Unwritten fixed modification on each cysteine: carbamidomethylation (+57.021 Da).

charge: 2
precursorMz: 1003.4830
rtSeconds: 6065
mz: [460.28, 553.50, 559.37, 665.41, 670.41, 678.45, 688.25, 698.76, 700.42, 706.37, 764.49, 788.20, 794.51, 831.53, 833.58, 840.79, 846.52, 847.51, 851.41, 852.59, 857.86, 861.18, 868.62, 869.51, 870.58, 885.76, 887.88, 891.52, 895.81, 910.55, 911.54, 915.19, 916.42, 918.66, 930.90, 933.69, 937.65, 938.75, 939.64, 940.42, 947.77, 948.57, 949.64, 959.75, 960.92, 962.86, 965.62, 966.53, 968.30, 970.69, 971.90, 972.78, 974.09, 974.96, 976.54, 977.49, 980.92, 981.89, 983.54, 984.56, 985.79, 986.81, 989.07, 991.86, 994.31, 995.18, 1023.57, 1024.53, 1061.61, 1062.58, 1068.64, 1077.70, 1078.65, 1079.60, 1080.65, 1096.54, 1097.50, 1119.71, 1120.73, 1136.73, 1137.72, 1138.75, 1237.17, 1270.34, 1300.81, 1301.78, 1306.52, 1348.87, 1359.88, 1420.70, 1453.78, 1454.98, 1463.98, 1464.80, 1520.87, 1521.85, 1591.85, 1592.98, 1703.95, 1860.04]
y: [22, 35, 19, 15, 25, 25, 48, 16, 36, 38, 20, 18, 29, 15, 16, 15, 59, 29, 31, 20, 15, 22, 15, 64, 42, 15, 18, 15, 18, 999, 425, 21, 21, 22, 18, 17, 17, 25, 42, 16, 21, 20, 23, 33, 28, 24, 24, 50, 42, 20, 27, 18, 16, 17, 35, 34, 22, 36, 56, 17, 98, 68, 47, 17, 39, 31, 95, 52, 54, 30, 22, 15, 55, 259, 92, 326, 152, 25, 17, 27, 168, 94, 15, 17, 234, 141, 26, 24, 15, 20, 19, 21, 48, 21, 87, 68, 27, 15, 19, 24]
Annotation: 910.55 (y8), 911.54 (y8 M+1), 1096.54 (b10), 1079.60 (b10-NH3), 1300.81 (y11), 1137.72 (y10), 1097.50 (b10 M+1), 1301.78 (y11 M+1), 1023.57 (y9), 1138.75 (y10 M+1), 1080.65 (b10-NH3 M+1), 1520.87 (y13), 1521.85 (y13 M+1), 869.51 (b8), 983.54 (b9), 1078.65 (b10-H2O), 1024.53 (y9 M+1), 966.53 (b9-NH3), 1463.98 (y12), 870.58 (b8 M+1), 706.37 (b7), 700.42 (y6), 553.50 (y5), 851.41 (b8-H2O), 1591.85 (y14), 1119.71 (y10-H2O), 678.45 (a7), 1860.04 (b17), 861.18 (y15(2+)), 918.66 (y16(2+)), 1068.64 (a10), 1454.98 (b13 M+1), 1464.80 (y12 M+1), 852.59 (b8-H2O M+1), 1453.78 (b13), 984.56 (b9 M+1), 1592.98 (y14 M+1)
Proposed peptide: GLDEAGYYNIPIM[+15.9949]SYGVK
Est. probability: 0.99
Modified residues: oxidation on M13; Molecular formula: C91H136N20O29S; Precursor error: +0.6 ppm; Backbone bonds with an ion: 12 of 17; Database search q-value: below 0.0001; Neutral mass: 2004.951 Da; Order not fixed by the main ion series: G1-L2, P11-I12, S14-V17

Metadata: This one is from Staphylococcus aureus subsp. aureus str. Newman. Recorded for this sample: strain: Newman; material: cells; medium: chemically defined medium without methionine; treatment: methionine addition after methionine deprivation; dose: 10 mM methionine; time: 60 min after methionine addition; method: Orbitrap Elite, label-free. The peptides result from digestion with trypsin. The fragmentation method was CID. Fragments were measured at unit resolution, so match them within 0.5 m/z.